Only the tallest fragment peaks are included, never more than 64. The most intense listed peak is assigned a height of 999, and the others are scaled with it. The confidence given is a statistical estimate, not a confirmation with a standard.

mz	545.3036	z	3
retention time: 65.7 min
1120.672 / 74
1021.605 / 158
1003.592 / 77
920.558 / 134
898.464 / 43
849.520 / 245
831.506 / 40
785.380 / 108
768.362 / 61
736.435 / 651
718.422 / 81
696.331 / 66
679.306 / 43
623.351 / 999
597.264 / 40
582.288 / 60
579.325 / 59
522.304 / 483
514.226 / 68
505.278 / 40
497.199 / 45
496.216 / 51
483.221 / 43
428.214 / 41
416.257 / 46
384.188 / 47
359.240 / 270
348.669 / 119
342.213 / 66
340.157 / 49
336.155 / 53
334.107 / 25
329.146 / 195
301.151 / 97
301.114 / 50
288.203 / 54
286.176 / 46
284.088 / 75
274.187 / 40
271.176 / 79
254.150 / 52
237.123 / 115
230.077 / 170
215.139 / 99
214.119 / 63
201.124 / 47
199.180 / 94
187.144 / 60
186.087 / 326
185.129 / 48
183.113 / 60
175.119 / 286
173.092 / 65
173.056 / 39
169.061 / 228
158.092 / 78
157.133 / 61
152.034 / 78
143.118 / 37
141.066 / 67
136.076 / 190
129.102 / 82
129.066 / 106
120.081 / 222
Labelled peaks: 175.119 [y(1)] | 288.203 [y(2)] | 359.240 [y(3)] | 522.304 [y(4)] | 623.351 [y(5)] | 736.435 [y(6)] | 849.520 [y(7)] | 920.558 [y(8)] | 1021.605 [y(9)] | 1120.672 [y(10)] | 186.087 [b(2)] | 301.114 [b(3)] | 514.226 [b(6)] | 785.380 [b(9)] | 898.464 [b(10)] | 271.176 [y(2)-NH3] | 342.213 [y(3)-NH3] | 505.278 [y(4)-NH3] | 718.422 [y(6)-H2O] | 831.506 [y(7)-H2O] | 416.257 [y(7)-H2O(2+)] | 1003.592 [y(9)-H2O] | 169.061 [b(2)-NH3] | 284.088 [b(3)-NH3] | 496.216 [b(6)-H2O] | 497.199 [b(6)-NH3] | 696.331 [b(8)-H2O] | 158.092 [a(2)] | 157.133 [AL-CO internal] | 173.056 [DG internal] | 173.092 [TA internal] | 183.113 [VT-H2O internal] | 185.129 [AL internal] | 187.144 [LT-CO internal] | 201.124 [VT internal] | 214.119 [GGV internal] | 215.139 [LT internal] | 230.077 [DGG internal] | 286.176 [TAL internal] | 329.146 [DGGV internal] | 336.155 [TYA internal] | 136.076 [Imm-Y]
Candidates:
#1 GQDGGVVTALLTYALR (prob. 99%)
Mods: none | Elemental formula: C72H120N20O23 | Calculated mass: 1632.8835 Da | Error: +3.3 ppm | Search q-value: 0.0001 | Measured neutral mass: 1632.889 Da | Order not fixed by the main ion series: G1-Q2, G4-V6

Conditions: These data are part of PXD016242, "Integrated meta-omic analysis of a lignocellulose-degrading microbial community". Sample details: organism: SEM1b microbial consortium (Ruminiclostridium thermocellum, Coprothermobacter proteolyticus, Methanothermobacter thermautotrophicus and others); material: cells from culture; medium: spruce cellulose medium; time: 23 h. Proteolysis: trypsin. For these measurements the instrument was Q Exactive and fragmentation was done by HCD.